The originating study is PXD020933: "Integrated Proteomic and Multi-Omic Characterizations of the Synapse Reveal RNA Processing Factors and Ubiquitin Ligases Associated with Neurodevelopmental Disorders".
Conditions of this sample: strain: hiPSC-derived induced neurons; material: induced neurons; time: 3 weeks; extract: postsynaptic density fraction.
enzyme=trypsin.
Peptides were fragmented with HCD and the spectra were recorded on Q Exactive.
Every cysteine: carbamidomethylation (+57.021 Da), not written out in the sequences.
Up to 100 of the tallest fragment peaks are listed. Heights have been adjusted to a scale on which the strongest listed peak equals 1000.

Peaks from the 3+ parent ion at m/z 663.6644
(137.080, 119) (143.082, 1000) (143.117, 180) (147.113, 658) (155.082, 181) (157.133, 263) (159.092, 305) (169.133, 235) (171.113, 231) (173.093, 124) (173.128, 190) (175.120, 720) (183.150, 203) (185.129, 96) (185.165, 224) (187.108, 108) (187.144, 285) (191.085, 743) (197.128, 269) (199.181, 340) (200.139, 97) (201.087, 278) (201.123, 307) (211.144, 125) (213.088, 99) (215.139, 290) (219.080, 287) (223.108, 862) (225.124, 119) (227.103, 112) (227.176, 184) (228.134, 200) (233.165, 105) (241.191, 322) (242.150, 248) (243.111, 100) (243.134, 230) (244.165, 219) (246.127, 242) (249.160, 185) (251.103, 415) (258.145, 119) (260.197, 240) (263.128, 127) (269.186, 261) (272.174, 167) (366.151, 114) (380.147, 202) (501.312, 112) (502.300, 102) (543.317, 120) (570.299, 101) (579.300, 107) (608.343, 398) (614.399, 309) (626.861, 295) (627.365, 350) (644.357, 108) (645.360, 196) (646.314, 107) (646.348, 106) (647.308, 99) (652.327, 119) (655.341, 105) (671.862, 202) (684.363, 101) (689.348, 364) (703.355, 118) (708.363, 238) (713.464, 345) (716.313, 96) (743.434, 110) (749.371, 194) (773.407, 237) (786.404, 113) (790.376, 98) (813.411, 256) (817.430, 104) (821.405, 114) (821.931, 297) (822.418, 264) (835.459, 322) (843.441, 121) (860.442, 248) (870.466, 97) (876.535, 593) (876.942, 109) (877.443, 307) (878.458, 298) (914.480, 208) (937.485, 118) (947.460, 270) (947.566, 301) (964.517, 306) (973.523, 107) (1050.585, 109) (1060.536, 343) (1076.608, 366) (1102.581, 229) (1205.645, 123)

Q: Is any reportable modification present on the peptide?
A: No.

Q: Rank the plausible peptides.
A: SMQNWHQLENLSNFIK
Probability correct: 0.90

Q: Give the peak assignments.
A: y1+ = 147.113 | imm. W = 159.092 | a2+ = 191.085 | b2+ = 219.080 | y2+ = 260.197 | y5+ = 608.343 | y11++ = 671.862 | y13-NH3++ = 813.411 | y13++ = 821.931 | y7+ = 835.459 | y14-H2O++ = 876.942 | y14-NH3++ = 877.443 | y8+ = 964.517 | y10+ = 1205.645
Probably co-isolated: SYEAYVLNIVR (2+, m/z 663.86): y1+ = 175.120 | b2+ = 251.103 | b3+ = 380.147 | y4+ = 501.312 | y5+ = 614.399 | y6+ = 713.464 | y7+ = 876.535 | y8+ = 947.566 | y9+ = 1076.608